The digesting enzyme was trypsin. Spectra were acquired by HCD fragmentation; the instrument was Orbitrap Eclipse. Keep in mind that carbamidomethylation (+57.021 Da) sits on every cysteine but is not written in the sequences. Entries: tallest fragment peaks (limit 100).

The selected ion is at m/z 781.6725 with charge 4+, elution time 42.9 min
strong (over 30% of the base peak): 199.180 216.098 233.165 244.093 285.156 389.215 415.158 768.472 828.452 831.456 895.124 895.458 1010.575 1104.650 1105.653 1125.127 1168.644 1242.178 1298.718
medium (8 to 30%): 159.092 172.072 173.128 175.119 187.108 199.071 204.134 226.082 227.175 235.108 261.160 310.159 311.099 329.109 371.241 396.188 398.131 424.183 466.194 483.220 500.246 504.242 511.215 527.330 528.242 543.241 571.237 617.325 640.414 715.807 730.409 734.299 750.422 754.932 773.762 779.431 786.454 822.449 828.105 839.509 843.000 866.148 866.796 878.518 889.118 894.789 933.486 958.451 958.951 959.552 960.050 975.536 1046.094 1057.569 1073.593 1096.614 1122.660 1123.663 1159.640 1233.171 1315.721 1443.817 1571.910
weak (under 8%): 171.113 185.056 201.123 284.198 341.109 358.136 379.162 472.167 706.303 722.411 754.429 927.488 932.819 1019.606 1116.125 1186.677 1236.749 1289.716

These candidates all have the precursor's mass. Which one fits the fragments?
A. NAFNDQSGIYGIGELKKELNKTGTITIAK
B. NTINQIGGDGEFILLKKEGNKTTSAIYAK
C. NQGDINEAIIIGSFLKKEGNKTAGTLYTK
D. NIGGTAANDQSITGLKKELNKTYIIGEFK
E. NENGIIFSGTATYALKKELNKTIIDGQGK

E fits best. Matching the b and y ions to the spectrum gives 0 for A, 2 for B, 5 for C, 1 for D and 32 for E.

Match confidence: 99%
Annotation: {"internal GI": 171.113, "internal NG": 172.072, "y2-NH3": 187.108, "internal II-CO": 199.180, "y2": 204.134, "a2": 216.098, "b2-H2O": 226.082, "internal II": 227.175, "internal IF-CO": 233.165, "internal FS": 235.108, "b2": 244.093, "internal IF": 261.160, "internal GII": 284.198, "internal NGI": 285.156, "b3-NH3": 341.109, "b3": 358.136, "y4": 389.215, "b4-NH3": 398.131, "b4": 415.158, "a5": 500.246, "y5": 504.242, "b5-NH3": 511.215, "b5": 528.242, "y6": 617.325, "y13 2+": 722.411, "y7": 730.409, "y21 3+": 750.422, "y22 3+": 779.431, "y14 2+": 786.454, "y23 3+": 828.452, "y8": 831.456, "y15 2+": 843.000, "y24 3+": 866.148, "y16 2+": 878.518, "y9": 959.552, "y17 2+": 960.050, "y18 2+": 1010.575, "y19 2+": 1046.094, "y10": 1073.593, "y20 2+": 1096.614, "y21-H2O 2+": 1116.125, "y21 2+": 1125.127, "y22-H2O 2+": 1159.640, "y22 2+": 1168.644, "y11": 1186.677, "y23-H2O 2+": 1233.171, "y23 2+": 1242.178, "y24-H2O 2+": 1289.716, "y24 2+": 1298.718, "y12": 1315.721, "y13": 1443.817, "y14": 1571.910}